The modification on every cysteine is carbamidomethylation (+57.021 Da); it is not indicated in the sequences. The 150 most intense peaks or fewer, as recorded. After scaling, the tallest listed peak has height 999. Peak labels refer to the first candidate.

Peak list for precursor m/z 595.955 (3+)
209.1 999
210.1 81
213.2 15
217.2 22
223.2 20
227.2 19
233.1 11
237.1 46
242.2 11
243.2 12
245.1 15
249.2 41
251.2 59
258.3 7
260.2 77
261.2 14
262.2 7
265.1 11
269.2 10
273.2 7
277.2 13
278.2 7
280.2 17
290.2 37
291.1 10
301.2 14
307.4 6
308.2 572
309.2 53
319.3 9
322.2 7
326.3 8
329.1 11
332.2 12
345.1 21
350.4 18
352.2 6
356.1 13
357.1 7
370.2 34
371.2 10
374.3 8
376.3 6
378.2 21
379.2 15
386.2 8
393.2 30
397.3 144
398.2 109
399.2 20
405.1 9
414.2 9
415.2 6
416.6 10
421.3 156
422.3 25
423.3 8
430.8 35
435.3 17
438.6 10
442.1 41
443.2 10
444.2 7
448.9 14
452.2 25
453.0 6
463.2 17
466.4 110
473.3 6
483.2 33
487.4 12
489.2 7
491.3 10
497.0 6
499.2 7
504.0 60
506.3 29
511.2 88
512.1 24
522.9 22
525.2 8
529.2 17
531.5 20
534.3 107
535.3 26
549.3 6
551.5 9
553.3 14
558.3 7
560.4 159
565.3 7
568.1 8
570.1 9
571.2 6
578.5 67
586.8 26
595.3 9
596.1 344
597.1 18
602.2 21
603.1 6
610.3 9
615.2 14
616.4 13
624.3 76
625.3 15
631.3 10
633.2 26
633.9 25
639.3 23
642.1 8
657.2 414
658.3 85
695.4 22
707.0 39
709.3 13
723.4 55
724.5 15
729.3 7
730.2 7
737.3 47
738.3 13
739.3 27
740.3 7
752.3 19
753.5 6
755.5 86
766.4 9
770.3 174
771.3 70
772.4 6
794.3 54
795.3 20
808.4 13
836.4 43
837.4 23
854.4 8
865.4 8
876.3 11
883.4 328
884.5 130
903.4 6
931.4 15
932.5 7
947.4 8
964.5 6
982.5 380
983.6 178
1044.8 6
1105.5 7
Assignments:
- a2+, 249.2
- y3+, 345.1
- y7++, 370.2
- y6+, 602.2
- y6+ 13C, 603.1
- y12++, 633.2
- y13++, 707.0
- y7+, 739.3
- y7+ 13C, 740.3
- y14++, 755.5
Top candidate: IYPFCSAAHHAADAVR
P(correct): 90%
Formula: C79H116N24O22S | Monoisotopic mass: 1784.8417 Da | Explained intensity: 4% | Source protein: Uncharacterized protein YxeQ (yxeQ, P54956) | Protein's organism: Bacillus subtilis | Order not shown by the fragments: I1-Y2, C5-H9, A11-D13, A14-R16

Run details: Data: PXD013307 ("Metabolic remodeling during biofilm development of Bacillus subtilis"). The specimen is from Bacillus subtilis subsp. subtilis NCIB 3610 = ATCC 6051 = DSM 10. Sample conditions: strain: NCIB 3610; material: pellicle biofilm cells; time: 28 h. Digested with trypsin. MS2 fragmentation method: HCD. Fragment masses are of low resolution, good to about 0.5 m/z.